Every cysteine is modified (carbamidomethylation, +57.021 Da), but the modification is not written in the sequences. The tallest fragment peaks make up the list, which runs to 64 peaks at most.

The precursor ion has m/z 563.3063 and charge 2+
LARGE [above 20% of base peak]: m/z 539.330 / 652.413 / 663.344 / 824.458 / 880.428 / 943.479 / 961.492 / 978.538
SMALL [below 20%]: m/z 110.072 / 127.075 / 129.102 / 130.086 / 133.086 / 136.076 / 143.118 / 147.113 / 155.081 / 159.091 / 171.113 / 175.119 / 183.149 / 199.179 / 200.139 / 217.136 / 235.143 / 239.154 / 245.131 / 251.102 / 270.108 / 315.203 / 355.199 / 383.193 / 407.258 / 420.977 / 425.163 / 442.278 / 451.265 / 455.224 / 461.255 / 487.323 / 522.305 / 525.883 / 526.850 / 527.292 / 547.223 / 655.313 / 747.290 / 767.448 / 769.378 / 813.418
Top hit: FGPGDLPPLGR [secure]
PTMs: none
Mass error: +0.2 ppm
Explained intensity: 45%
Source protein: Chlorophyll antenna size regulatory protein (TLA1, Q8L439)
Protein positions: 89-99
Species: Chlamydomonas reinhardtii
Order not shown by the fragments: P8-G10
Annotation:
539.33 y5
824.46 y8
652.41 y6
978.54 y10
270.11 internal-PGD
767.45 y7
522.31 y5-NH3
442.28 y4
461.26 y9^2
175.12 y1
383.19 internal-PGDL
155.08 internal-GP
143.12 internal-LG-CO
171.11 internal-LG

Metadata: This one is from Chlamydomonas reinhardtii. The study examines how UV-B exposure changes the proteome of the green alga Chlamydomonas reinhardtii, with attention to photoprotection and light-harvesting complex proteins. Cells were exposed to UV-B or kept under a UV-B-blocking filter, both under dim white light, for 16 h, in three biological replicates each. The sample: material: cells, membrane-enriched pellet; treatment: UV-B; time: 16 h; medium: High Salt Medium. Proteolysis: trypsin. Run on Q Exactive HF.